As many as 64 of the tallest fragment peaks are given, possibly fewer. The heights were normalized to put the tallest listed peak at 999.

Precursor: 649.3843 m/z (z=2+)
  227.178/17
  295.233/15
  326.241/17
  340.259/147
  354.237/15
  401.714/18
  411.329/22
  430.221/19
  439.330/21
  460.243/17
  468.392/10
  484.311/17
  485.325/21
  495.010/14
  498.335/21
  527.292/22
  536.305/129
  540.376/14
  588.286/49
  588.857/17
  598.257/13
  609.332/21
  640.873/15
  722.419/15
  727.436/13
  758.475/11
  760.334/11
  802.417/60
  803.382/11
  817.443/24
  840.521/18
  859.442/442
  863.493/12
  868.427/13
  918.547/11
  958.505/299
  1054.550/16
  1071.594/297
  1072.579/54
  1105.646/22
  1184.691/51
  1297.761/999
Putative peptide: LLLVGK(+86.04)EHFR
Certainty: 90%
Also possible: none in contention
Mods: hydroxyisobutyrylation on K6
Formula: C61H100N16O15
Error: -1.0 ppm
Bonds covered: 6 of 9
Protein match: Metalloendopeptidase OMA1, mitochondrial (Oma1, Q9D8H7)
Assignments:
y4	588.286
y5	802.417
y5(2+)	401.714
y6	859.442
y6(2+)	430.221
y7	958.505
y8	1071.594
y8(2+)	536.305
y9	1184.691
b2	227.178
b3	340.259
b4	439.330
y8-NH3	1054.550
y8-H2O(2+)	527.292
b9-H2O	1105.646
parent-NH3(2+)	640.873
parent	1297.761
LVGK(+86.04) internal	484.311

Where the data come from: The sample analysed here came from Mus musculus. The sample: material: kidney. Digested with trypsin. The peptides were measured on timsTOF Pro. Note that fragments of known charge are reported as if singly charged.